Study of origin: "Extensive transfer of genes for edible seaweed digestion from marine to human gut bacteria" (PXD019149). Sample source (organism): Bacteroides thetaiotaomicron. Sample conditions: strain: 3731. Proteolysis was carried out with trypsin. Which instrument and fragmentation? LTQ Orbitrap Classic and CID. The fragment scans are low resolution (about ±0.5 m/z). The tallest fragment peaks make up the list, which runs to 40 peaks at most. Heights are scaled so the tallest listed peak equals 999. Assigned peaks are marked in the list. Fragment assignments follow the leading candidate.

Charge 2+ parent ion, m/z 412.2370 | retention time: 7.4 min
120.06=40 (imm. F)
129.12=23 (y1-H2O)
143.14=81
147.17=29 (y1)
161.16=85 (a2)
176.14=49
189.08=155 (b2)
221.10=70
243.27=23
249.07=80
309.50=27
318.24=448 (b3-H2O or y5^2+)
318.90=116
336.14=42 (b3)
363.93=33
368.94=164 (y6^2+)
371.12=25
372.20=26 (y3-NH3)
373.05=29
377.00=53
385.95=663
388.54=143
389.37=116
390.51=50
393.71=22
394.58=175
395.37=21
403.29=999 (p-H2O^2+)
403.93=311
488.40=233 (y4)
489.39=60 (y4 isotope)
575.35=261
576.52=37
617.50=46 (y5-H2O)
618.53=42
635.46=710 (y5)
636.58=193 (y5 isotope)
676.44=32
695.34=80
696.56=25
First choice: STFVNKK
ID confidence: almost certain
Mods: none; Elemental formula: C37H62N10O11; Monoisotopic mass: 822.4600 Da; Share of listed intensity explained: 56%; Backbone bonds with an ion: 4 of 6; Protein's organism: Bacteroides thetaiotaomicron; Measured neutral mass: 822.459 Da